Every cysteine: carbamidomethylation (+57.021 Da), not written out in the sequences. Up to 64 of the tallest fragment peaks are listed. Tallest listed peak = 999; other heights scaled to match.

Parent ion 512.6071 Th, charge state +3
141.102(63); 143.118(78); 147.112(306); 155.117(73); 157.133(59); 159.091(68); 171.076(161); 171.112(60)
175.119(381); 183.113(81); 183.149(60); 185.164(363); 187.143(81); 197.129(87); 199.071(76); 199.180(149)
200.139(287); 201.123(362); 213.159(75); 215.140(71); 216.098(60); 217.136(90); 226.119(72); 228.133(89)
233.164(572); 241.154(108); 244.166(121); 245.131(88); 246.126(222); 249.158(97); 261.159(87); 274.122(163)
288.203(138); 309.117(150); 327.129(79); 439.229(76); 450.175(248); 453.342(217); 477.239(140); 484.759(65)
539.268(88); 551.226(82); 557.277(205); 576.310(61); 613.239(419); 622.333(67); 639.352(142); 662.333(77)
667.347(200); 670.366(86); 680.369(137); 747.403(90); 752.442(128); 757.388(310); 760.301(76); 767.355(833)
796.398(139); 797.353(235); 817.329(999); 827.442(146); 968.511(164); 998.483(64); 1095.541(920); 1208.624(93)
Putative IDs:
- IVDLPDHIEVNSGK (confidence 90%)
Precursor error: +0.2 ppm; Explained intensity: 17%; Bond coverage: 5 of 13; Measured neutral mass: 1534.799 Da; Order not shown by the fragments: I1-V2, D6-G13
Peak assignments: 147.11: y1; 185.16: a2; 213.16: b2; 539.27: y10-H2O++; 662.33: y12++; 998.48: y9; 1095.54: y10; 1208.62: y11

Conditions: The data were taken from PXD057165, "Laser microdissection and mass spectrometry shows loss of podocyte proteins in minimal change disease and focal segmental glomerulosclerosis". This one is from Homo sapiens. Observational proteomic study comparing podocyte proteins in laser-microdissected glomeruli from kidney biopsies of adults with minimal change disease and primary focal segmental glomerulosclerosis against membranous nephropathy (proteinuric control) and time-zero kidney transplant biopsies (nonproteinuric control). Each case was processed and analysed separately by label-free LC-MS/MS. Sample conditions: material: kidney glomeruli (laser-microdissected, FFPE biopsy); clinical group: membranous nephropathy. Protease used: trypsin. Instrument used: Q Exactive.